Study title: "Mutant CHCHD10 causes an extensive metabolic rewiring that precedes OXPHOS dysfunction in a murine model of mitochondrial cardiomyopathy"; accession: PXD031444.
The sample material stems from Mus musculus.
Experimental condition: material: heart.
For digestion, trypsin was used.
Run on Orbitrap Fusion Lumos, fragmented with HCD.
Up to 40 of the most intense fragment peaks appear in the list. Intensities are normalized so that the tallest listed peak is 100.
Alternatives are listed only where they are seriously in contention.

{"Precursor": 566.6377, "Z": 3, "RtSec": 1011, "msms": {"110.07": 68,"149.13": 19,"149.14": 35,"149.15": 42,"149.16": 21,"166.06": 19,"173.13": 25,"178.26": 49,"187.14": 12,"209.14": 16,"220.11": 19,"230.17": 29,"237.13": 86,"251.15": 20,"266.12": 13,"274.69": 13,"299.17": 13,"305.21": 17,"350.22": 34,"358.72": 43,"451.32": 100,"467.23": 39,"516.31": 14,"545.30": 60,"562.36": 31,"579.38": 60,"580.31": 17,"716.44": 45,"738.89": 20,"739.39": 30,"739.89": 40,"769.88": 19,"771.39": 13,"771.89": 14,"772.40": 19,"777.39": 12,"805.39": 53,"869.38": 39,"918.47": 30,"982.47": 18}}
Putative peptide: [TMTpro]-GM[Oxidation]AC[Carbamidomethyl]EIHQK[TMTpro] (99%)
Mods: a TMTpro tag on the N-terminus, oxidation on M2, carbamidomethylation on C4 and a TMTpro tag on K9; Theoretical neutral mass: 1696.8886 Da; Precursor mass error: +1.6 ppm; Matched intensity: 47%; Cleavages seen: 5 of 8; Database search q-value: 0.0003; Source protein: Complement component C9 (C9, P06683); Location: 539-547; Taxon: Mus musculus; Precursor neutral mass: 1696.891 Da; Order not fixed by the main ion series: G1-A3, C4-E5
Peaks accounted for: imm(H) (110.07), intact tag (305.21), y3 2+ (358.72), y1 (451.32), b3-CH4SO (516.31), parent-CH4SO 3+ (545.30), y2-NH3 (562.36), y2 (579.38), b3 (580.31), y3 (716.44), b5-CH4SO (805.39), b5 (869.38), b6-CH4SO (918.47), b6 (982.47)